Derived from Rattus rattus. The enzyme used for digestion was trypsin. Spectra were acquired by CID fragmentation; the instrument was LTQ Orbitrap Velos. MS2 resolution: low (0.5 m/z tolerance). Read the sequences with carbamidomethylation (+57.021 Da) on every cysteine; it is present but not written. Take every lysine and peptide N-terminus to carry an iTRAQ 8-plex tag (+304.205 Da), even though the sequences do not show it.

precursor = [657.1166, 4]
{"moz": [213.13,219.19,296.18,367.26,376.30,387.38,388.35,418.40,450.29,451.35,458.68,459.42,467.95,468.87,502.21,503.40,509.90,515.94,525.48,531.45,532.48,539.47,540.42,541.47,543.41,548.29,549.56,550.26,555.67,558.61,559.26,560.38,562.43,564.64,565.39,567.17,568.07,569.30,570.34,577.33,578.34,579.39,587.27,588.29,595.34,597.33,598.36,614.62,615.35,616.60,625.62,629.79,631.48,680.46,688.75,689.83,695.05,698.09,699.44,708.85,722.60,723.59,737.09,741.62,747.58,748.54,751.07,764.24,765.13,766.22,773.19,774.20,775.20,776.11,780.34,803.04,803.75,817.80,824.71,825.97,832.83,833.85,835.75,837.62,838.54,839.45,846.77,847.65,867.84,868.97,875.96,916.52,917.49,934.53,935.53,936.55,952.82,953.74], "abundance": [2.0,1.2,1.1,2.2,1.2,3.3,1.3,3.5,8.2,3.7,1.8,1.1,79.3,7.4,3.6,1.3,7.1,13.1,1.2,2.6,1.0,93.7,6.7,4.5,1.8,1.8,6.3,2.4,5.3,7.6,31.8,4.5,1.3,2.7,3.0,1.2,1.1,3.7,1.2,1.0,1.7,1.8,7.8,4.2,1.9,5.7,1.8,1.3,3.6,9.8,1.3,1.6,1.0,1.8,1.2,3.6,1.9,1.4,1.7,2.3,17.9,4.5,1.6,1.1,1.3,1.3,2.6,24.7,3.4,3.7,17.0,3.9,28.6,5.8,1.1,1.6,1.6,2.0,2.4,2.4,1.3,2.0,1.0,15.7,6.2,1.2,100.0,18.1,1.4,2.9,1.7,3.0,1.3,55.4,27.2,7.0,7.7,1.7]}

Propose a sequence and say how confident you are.
#1 LINKPGPDTFPDYGDVLR: almost certain, 99%

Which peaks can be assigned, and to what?
b10²⁺ (846.77), b4²⁺ (539.47), y8²⁺ (467.95), y8 (934.53), y5 (559.26), y14²⁺ (775.20), y8 isotope (935.53), b9-H2O²⁺ (764.24), y6 or b8²⁺ (722.60), b9²⁺ (773.19), y7 (837.62), b6²⁺ (616.60), b12²⁺ (952.82), y7 isotope (838.54), y5 isotope (560.38), b1 (418.40), y3 (387.38), y8-H2O (916.52), b2 (531.45), y8-H2O isotope (917.49), b2 isotope (532.48)